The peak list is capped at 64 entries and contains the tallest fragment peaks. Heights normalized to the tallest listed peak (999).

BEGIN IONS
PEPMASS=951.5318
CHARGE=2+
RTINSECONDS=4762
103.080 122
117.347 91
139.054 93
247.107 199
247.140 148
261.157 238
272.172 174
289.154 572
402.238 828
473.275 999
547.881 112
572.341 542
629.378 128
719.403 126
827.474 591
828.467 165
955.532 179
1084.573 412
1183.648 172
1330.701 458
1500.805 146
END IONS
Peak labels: 272.172 is y2 +PR, 629.378 is y5 +PFL, 827.474 is y7 +PT, 955.532 is y8 +Q, 1084.573 is y9 +E, 1183.648 is y10 +V, 1330.701 is y11 +F, 1500.805 is y13 +AV, 289.154 is b2 +(+42.01)-VF, 402.238 is b3 +L, 473.275 is b4 +A, 572.341 is b5 +V, 719.403 is b6 +F, 261.157 is a2
Interpretation: (+42.01)-VFLAVFVEQPTPFLPR
P(correct): 90%
Molecular formula: C94H140N20O22
Explained intensity: 86%
Bond coverage: 10 of 15
Protein match: Multifunctional procollagen lysine hydroxylase and glycosyltransferase LH3 (PLOD3, O60568)
Organism: Homo sapiens
Order taken from the database: V1-F2, P10-T11, P12-L14, P15-R16

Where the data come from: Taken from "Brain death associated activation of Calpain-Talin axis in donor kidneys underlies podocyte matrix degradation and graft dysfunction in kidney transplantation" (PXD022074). Sample species: Homo sapiens. Sample conditions: run type: fraction series; material: kidney cortex biopsy, pooled; fraction: gel slice 09. Peptides were produced with trypsin as the protease. The mass spectrometer used for acquisition was Q Exactive HF.